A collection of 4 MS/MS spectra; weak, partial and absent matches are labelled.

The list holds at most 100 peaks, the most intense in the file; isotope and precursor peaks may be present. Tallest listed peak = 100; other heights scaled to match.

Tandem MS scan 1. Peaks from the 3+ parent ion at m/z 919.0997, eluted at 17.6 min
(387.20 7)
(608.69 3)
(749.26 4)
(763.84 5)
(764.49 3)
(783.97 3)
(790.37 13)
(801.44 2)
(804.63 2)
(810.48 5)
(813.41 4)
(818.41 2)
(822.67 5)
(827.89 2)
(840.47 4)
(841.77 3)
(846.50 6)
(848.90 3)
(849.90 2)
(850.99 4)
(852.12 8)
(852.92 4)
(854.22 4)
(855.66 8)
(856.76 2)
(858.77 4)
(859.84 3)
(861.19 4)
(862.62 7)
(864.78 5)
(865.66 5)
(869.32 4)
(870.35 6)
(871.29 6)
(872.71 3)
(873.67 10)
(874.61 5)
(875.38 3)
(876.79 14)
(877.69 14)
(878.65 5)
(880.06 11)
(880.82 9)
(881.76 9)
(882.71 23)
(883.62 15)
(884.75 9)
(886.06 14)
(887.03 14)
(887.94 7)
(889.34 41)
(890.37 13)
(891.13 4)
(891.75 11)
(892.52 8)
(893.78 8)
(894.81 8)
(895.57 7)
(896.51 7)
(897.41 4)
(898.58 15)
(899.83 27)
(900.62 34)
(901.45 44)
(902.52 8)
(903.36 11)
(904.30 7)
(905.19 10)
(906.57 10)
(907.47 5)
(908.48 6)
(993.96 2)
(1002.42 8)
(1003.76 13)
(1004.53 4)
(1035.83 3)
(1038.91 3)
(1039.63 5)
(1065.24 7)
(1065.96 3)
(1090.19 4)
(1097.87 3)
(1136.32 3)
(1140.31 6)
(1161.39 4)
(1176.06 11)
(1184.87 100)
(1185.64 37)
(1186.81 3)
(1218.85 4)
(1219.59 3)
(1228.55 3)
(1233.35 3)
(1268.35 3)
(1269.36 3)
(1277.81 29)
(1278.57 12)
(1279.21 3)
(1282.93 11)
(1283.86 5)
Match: SLGEPAAGEGSAKRSQPEPGVADEDQTA via the M+1 peak
Probability: 99%
Runners-up: nothing close
PTMs: none
Matched intensity: 32%
Matched peaks: 387.20 b4 | 749.26 y7 | 790.37 y24^3+ | 855.66 b26^3+ or y16-18^2+ | 869.32 b10 | 876.79 b18^2+ | 889.34 b27^3+ | 899.83 y17^2+ | 905.19 y9 | 1002.42 y10 | 1003.76 b21^2+ | 1184.87 y24^2+ | 1228.55 y12 | 1277.81 y26^2+ | 1282.93 b26^2+

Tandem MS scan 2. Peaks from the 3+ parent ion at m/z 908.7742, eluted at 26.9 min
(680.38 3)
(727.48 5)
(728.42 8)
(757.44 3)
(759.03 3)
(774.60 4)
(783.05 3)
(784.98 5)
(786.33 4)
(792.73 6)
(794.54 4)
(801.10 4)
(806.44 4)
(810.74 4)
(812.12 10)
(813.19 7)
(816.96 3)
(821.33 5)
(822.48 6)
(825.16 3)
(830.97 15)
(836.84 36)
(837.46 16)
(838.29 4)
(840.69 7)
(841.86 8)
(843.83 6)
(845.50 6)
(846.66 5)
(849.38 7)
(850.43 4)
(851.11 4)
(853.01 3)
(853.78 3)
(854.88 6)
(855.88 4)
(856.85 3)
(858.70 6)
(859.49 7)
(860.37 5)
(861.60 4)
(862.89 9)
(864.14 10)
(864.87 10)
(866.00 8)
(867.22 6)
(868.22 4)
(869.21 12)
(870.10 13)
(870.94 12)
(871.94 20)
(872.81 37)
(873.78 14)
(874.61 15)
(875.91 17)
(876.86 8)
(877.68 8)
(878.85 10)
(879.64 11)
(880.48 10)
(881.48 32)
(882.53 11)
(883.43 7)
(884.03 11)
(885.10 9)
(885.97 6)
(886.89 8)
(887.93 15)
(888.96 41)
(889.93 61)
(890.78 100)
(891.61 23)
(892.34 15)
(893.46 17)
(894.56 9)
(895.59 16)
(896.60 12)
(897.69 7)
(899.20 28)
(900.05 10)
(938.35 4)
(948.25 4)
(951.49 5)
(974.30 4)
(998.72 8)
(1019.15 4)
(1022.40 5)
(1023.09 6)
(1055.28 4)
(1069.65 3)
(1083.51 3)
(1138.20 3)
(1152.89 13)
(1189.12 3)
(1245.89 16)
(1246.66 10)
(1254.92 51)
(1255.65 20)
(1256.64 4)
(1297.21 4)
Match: no reliable match

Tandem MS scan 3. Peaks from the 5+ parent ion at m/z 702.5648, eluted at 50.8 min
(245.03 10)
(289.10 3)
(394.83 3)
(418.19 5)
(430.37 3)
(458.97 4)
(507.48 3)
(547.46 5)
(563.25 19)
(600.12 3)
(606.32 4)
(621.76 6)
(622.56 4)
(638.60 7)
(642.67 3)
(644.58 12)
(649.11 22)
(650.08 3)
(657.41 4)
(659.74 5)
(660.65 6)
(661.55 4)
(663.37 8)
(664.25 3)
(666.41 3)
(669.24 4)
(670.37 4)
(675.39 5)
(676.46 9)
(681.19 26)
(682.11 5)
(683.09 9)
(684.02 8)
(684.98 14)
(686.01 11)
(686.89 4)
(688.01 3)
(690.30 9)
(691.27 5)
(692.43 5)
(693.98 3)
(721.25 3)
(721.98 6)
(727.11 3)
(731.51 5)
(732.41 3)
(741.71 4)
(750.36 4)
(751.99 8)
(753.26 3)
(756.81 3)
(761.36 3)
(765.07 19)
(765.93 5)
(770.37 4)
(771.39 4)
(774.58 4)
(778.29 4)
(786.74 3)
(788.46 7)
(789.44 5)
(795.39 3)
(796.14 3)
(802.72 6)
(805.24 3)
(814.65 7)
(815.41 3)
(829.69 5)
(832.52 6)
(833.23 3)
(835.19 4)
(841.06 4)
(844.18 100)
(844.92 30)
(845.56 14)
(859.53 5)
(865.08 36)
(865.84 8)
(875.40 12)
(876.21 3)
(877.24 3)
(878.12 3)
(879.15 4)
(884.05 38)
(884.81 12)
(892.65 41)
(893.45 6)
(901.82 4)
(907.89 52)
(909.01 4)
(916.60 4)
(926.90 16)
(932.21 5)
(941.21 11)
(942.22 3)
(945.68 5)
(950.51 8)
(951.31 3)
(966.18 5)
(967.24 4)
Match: QGTIFLAGPPLVKAATGEEVSAEDLGGADLHC(cam)RK via the M+1 peak
Probability: 85%
Runners-up: nothing close
PTMs: carbamidomethylation on C32
Matched intensity: 12%
Matched peaks: 731.51 b7 | 765.07 y14^2+ | 788.46 b8 | 875.40 y25^3+ | 907.89 y26^3+ | 941.21 b19^2+

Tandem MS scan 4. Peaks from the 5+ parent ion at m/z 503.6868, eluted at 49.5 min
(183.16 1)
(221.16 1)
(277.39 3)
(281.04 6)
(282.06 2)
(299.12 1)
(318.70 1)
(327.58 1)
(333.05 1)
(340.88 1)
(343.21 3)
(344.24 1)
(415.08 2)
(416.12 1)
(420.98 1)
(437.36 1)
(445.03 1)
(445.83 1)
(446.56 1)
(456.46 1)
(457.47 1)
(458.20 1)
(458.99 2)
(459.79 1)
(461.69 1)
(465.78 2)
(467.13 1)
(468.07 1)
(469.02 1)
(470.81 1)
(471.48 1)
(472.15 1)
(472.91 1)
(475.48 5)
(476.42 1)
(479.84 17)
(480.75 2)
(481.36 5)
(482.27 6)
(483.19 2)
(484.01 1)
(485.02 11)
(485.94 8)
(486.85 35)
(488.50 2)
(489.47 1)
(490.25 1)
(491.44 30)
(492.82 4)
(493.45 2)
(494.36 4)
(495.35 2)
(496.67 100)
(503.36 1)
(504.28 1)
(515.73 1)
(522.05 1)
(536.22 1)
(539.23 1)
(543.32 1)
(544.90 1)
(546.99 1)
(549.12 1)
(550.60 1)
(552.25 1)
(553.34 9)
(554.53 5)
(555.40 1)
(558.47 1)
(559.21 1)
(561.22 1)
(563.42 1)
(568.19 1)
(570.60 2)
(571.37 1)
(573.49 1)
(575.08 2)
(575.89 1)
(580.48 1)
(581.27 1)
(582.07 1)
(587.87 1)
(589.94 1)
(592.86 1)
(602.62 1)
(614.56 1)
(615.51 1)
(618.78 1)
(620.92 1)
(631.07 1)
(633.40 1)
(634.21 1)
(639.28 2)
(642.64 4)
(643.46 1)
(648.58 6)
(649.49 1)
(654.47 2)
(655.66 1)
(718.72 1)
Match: AQKLLHYLGHVMVNGPTTPIPVK via the M+1 peak
Probability: 60%
Runners-up: nothing close
Matched peaks: 277.39 y5^2+ | 343.21 y3 | 491.44 y14-18^3+ | 553.34 y5

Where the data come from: Organisms in this study: Homo sapiens and Mus musculus. ITGAV immunoprecipitation with biotinylated antibody and streptavidin magnetic beads; SDS-PAGE in-gel trypsin digestion; nanoLC C18 120 min gradient; Orbitrap Fusion positive-mode DDA, FT MS1 and ion-trap CID MS2. Sample details: treatment: ITGAV immunoprecipitation; extract: anti-ITGAV pull-down with streptavidin magnetic beads. Protein cleavage by trypsin. Peptides were fragmented with CID and the spectra were recorded on Orbitrap Fusion Lumos. Fragments were measured at unit resolution, so match them within 0.5 m/z.